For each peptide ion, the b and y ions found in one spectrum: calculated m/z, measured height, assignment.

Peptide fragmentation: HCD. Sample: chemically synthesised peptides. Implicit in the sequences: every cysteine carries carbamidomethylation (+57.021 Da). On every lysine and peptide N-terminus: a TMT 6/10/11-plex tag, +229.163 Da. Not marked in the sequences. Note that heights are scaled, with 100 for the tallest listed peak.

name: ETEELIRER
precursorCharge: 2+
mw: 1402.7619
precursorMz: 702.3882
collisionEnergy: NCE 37
mz_values: [175.119, 304.162, 359.213, 460.260, 523.285, 550.811, 573.347, 589.303, 615.332, 686.431, 718.346, 815.473, 831.430, 944.514, 1045.564, 1100.615, 1229.657]
intensity_values: [100, 22, 42, 16, 16, 39, 7, 33, 32, 12, 75, 12, 77, 45, 26, 20, 68]
assignment: ["y1", "y2", "b1", "b2", "y8(2+)", "b7(2+)", "y4", "b3", "b8(2+)", "y5", "b4", "y6", "b5", "y7", "y8", "b7", "b8"]

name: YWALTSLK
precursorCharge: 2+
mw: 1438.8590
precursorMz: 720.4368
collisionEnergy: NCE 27
mz_values: [376.276, 393.234, 489.360, 576.392, 579.313, 650.350, 677.440, 763.434, 790.524, 861.561, 864.482, 951.514, 1047.640, 1064.598]
intensity_values: [49, 100, 20, 34, 51, 57, 69, 53, 45, 50, 28, 15, 63, 13]
assignment: ["y1", "b1", "y2", "y3", "b2", "b3", "y4", "b4", "y5", "y6", "b5", "b6", "y7", "b7"]

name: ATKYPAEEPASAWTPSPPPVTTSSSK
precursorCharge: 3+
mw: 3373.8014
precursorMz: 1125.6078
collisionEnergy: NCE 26
mz_values: [518.298, 566.824, 610.358, 615.351, 637.372, 658.867, 674.879, 707.393, 723.406, 738.419, 757.917, 758.924, 802.440, 837.959, 839.467, 850.956, 886.475, 922.576, 929.991, 930.998, 981.522, 1014.036, 1035.588, 1073.565, 1122.091, 1132.641, 1219.709, 1229.694, 1316.726, 1348.751, 1413.779, 1514.826, 1516.841, 1700.906, 1962.037]
intensity_values: [2, 5, 4, 79, 2, 2, 9, 30, 2, 2, 13, 8, 10, 35, 3, 3, 1, 3, 1, 32, 100, 3, 3, 22, 1, 9, 1, 21, 4, 4, 33, 5, 1, 1, 2]
assignment: ["y8(2+)", "y9(2+)", "b7(2+)", "y10(2+)", "y4", "y11(2+)", "b8(2+)", "y12(2+)", "b9(2+)", "y5", "y13(2+)", "b10(2+)", "b11(2+)", "b12(2+)", "y6", "y14(2+)", "y15(2+)", "b4", "y16(2+)", "b13(2+)", "b14(2+)", "y18(2+)", "y8", "b16(2+)", "b17(2+)", "y9", "b7", "y10", "y11", "b8", "y12", "y13", "b10", "y14", "b14"]